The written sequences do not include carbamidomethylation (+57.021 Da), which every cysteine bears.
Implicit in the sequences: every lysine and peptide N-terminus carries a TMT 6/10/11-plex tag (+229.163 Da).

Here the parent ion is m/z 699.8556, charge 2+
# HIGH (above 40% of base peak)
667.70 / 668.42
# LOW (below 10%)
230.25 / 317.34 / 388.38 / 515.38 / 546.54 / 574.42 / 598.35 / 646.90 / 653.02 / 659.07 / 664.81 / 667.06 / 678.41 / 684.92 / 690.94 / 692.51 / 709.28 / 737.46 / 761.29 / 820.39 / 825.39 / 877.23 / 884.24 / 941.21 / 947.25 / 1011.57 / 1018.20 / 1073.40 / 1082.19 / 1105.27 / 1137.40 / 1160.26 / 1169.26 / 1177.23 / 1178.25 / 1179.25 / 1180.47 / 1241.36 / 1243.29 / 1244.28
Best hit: SAWYM[Oxidation]GPVSR (highly likely)
Modified residues: oxidation on M5
Elemental formula: C60[13C]4H96N15[15N]O17S
Monoisotopic mass: 1397.6965 Da
Precursor mass error: +0.1 ppm
Matched intensity: 8%
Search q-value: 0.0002
Source protein: Crk-like protein (CRKL, P46109)
Position in protein: 12-21
Species: Homo sapiens
Stretches of unproven order: S1-A2, M5-R10
Ion assignments:
b2 388.38
a3 546.54
b3 574.42
precursor-18^2+ 690.94
a4 709.28
b4 737.46
y8 1011.57

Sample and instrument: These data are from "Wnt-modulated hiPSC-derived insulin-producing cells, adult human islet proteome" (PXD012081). The sample originates from Homo sapiens. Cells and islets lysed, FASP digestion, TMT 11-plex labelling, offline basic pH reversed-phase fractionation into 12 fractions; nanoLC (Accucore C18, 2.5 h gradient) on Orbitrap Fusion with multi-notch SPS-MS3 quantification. Experimental condition: run type: fraction series; material: hiPSC-derived pancreatic endocrine cells and adult pancreatic islets (mixed in TMT pool); extract: basic pH reversed-phase peptide fraction. Peptides were generated by digestion with trypsin. Acquired on Orbitrap Fusion with CID. Low-resolution MS/MS; allow 0.5 m/z on fragment masses.